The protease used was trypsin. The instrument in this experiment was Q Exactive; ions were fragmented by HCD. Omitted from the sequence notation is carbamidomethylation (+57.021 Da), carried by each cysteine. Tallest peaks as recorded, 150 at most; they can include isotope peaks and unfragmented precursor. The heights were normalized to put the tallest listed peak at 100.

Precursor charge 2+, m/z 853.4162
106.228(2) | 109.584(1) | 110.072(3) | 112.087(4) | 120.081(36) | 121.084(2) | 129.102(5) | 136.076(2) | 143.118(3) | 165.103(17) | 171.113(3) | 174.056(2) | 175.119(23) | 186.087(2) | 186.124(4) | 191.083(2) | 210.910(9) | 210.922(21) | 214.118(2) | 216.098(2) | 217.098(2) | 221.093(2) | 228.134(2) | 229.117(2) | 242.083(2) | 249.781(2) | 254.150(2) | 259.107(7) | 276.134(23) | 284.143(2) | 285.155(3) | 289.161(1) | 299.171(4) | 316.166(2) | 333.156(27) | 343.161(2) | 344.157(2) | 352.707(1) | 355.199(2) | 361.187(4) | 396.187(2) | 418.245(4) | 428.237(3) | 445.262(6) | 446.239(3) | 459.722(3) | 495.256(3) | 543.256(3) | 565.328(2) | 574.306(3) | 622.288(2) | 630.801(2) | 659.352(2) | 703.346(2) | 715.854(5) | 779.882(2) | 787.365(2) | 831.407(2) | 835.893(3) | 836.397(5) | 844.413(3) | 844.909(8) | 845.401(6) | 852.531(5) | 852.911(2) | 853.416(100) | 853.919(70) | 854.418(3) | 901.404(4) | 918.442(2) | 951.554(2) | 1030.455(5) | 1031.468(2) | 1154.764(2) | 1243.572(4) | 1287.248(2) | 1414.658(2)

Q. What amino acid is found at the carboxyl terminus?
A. The residue is arginine (R).

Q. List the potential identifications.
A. FQGINVENTEENRR
Match confidence: 99%
Alternative assignments: n/a

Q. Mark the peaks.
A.
112.087: immonium R-NH3
120.081: immonium F
121.084: immonium F isotope
143.118: int. GI-CO
171.113: int. GI
175.119: y1
186.087: int. QG
186.124: int. NV-CO
214.118: int. NV
216.098: int. NT
228.134: int. IN
229.117: int. VE
259.107: b2-NH3
276.134: b2
285.155: int. GIN
299.171: int. QGI
333.156: b3
343.161: int. NVE
418.245: a4
445.262: y3
446.239: b4
459.722: y7^2
543.256: b5-NH3
574.306: y4
622.288: y10-NH3^2
630.801: y10^2
659.352: b6
703.346: y5
715.854: y12^2
779.882: y13^2
787.365: y6-NH3
844.413: precursor-H2O^2
844.909: precursor-NH3^2
853.416: precursor^2
853.919: precursor^2 isotope
854.418: precursor^2 2nd isotope
901.404: y7-NH3
918.442: y7
1030.455: y8-NH3

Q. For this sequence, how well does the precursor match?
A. Taking 853.4163 as the calculated m/z, the error equals -0.1 ppm.

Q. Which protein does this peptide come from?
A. Fructose-bisphosphate aldolase (BOX15_Mlig011175g3, A0A267DJF5), residues 51 to 64; the same sequence is also encoded elsewhere (other genes: 4).

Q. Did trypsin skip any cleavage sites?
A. The number of missed sites is 1: after R13.

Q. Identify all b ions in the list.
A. b2, b3, b4 and b6.